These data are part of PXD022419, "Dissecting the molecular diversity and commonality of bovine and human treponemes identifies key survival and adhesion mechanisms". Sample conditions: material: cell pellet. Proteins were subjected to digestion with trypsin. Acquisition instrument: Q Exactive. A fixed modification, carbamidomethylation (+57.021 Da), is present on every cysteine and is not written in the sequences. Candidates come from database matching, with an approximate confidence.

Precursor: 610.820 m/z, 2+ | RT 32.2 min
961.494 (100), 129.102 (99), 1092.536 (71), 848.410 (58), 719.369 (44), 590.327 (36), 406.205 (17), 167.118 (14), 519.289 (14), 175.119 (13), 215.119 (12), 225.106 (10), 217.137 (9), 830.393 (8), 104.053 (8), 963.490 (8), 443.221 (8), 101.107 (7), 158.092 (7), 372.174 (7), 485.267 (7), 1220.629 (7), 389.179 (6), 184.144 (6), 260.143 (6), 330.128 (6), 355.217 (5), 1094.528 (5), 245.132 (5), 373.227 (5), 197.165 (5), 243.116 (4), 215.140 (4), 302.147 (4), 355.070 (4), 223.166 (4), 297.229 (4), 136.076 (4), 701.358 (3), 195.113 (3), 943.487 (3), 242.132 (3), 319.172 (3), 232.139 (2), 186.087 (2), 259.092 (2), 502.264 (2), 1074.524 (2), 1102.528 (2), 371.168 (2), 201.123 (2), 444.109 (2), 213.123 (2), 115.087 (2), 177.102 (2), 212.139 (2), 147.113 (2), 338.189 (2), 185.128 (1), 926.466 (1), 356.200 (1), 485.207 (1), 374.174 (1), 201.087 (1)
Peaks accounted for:
101.107: a1
104.053: Imm-M
158.092: y1-NH3
175.119: y1
185.128: int AI
201.087: int EA
201.123: int IS
217.137: int ML-CO
232.139: y2
242.132: b2-H2O
243.116: b2-NH3
245.132: int ML
259.092: int EE
260.143: b2
302.147: y3-NH3
319.172: y3
330.128: int EEA
355.217: b3-H2O
356.200: b3-NH3
372.174: int LEE
373.227: b3
374.174: int MLE
389.179: y4-NH3
406.205: y4
443.221: b8-NH3++
519.289: y5
590.327: y6
701.358: y7-H2O
719.369: y7
830.393: y8-H2O
848.410: y8
943.487: y9-H2O
961.494: y9
1074.524: y10-H2O
1092.536: y10
1220.629: precursor
Best candidate: KMLEEAISSGR
Certainty: near certain
Modified residues: none; Chemical formula: C50H89N15O18S; Backbone bonds with an ion: 10 of 10; From protein: thymidine phosphorylase (FUT82_12420, A0AAE6IV10); Neutral mass: 1219.625 Da; Residues whose order the peaks leave open: none